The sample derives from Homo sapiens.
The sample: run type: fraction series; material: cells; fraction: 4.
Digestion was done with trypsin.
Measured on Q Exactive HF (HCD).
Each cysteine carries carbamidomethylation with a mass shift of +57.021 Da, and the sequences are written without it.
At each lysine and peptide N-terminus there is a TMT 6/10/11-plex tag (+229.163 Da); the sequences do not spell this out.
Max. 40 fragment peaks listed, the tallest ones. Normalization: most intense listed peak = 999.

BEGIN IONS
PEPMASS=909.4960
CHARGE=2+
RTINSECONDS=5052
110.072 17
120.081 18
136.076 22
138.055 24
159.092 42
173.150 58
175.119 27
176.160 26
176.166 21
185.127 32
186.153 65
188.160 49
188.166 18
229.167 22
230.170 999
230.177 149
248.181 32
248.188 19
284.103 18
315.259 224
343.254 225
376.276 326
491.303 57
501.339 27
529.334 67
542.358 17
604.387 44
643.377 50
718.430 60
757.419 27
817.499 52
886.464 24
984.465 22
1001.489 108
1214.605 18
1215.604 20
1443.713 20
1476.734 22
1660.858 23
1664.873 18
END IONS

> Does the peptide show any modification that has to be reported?
No.

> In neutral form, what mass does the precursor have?
Neutral mass: 1816.977 Da; formula: (m/z − 1.00728) × 2.

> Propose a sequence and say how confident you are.
IWNNEDVNLDK, near certain, 99%

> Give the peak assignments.
376.276: y(1); 491.303: y(2); 604.387: y(3); 718.430: y(4); 817.499: y(5); 343.254: b(1); 529.334: b(2); 643.377: b(3); 757.419: b(4); 886.464: b(5); 1001.489: b(6); 1214.605: b(8); 984.465: b(6)-NH3; 315.259: a(1); 501.339: a(2); 159.092: W immonium; 230.170: whole tag; 1215.604: b(8) M+1

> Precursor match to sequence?
The calculated m/z comes out at 909.4935, for an error of +2.7 ppm.

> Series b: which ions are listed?
b1, b2, b3, b4, b5, b6 and b8.

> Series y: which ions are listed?
y1, y2, y3, y4 and y5.

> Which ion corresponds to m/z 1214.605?
The peak at m/z 1214.605 comes from b(8), that is, the first 8 residues (IWNNEDVN), charge 1+.